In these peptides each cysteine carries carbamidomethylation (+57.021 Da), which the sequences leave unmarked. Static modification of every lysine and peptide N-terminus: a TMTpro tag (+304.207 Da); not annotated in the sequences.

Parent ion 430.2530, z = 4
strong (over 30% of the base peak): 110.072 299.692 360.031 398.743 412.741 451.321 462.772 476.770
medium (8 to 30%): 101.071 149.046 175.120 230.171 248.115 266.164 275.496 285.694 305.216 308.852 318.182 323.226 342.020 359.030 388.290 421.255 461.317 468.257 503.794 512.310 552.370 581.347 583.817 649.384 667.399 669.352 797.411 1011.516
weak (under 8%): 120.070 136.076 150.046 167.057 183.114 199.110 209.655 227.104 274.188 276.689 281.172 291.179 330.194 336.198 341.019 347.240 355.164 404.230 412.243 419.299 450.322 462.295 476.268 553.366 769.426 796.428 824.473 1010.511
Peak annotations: y1 451.321; y2 552.370; y2(2+) 276.689; y3 667.399; b1 461.317; b2(2+) 299.692; b4 824.473; b4(2+) 412.741; b4(3+) 275.496; b5(2+) 476.770; b5(3+) 318.182; b7(2+) 583.817; y3-H2O 649.384; b2-NH3 581.347; b2-NH3(2+) 291.179; b4-NH3(2+) 404.230; b5-NH3(2+) 468.257; int. PE-CO 199.110; int. PE 227.104; int. PEQ 355.164; Q immonium 101.071; H immonium 110.072; whole tag 305.216
Matches:
  RHPEQVDTK [99%]
Modified residues: only the fixed ones | Molecular formula: C62[13C]14H126N18[15N]4O22 | Intensity explained: 54% | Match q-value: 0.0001 | Neutral mass: 1716.983 Da | Order not shown by the fragments: P3-E4

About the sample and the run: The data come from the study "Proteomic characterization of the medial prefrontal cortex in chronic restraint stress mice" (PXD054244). Organism(s): Mus musculus. Digestion was done with trypsin. For these measurements the instrument was Orbitrap Fusion Lumos.